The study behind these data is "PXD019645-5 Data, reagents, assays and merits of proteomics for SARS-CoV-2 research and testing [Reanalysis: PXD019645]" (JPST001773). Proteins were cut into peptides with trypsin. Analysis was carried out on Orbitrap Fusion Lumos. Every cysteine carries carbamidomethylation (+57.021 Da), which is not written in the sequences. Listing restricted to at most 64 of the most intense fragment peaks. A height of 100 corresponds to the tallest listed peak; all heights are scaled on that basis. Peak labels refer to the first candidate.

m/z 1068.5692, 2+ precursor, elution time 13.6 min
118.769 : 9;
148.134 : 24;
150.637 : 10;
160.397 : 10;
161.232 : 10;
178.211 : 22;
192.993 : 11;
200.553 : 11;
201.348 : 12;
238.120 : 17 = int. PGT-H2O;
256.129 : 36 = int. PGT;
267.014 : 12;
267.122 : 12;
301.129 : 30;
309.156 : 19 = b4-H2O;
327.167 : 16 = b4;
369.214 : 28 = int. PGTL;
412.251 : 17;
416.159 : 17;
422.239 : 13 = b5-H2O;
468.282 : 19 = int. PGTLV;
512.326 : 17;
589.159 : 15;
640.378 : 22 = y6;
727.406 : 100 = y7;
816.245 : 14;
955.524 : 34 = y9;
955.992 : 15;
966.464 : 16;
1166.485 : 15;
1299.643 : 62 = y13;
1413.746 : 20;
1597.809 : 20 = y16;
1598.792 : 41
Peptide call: APGTLVGQISAADLDSPASPIR (fairly high)
Formula: C92H154N26O32 | Monoisotopic mass: 2135.1222 Da | Error: +0.7 ppm | Bond coverage: 6 of 21 | Neutral mass: 2135.124 Da